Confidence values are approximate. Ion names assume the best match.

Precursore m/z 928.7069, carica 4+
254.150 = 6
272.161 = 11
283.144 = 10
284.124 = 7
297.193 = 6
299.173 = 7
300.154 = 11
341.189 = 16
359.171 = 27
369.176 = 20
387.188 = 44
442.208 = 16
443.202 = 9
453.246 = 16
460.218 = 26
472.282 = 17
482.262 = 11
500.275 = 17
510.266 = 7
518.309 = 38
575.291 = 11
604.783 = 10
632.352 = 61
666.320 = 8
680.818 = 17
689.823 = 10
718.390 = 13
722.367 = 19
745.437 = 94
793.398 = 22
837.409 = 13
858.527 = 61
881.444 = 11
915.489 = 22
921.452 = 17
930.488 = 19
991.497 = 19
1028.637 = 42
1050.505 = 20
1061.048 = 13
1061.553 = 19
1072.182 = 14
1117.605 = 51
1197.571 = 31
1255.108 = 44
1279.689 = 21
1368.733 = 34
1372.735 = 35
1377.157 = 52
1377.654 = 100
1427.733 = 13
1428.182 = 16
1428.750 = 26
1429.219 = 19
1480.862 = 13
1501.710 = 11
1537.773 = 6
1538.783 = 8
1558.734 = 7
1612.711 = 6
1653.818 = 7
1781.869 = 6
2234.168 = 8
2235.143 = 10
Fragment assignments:
y3+ 341.19
y5+ 575.29
y6+ 722.37
y7+ 793.40
y8+ 921.45
y9+ 1050.51
y10+ 1197.57
y15+ 1781.87
y17++ 991.50
y21++ 1255.11
y23++ 1377.16
b3+ 272.16
b4+ 387.19
b5+ 500.28
b3-H2O+ 254.15
b4-H2O+ 369.18
b5-H2O+ 482.26
int LAD 300.15
int PNF 359.17
int PNFT 460.22
y23++ 13C 1377.65
Plausible peptides:
  SLADLPNFTPFPDEWTVEDKVLFEQAFSFHGK | 0.90
Chemical formula: C175H247N39O51
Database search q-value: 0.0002
Residues the ladder does not order: S1-A3, P6-T9, P10-F11, P12-W15, T16-V17, E18-L22, S28-F29, H30-K32

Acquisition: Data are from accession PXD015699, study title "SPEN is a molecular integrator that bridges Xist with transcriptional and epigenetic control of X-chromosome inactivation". The sample under study is from Mus musculus. Protein digestion was performed with trypsin. MS instrument: Q Exactive HF-X | fragmentation: HCD.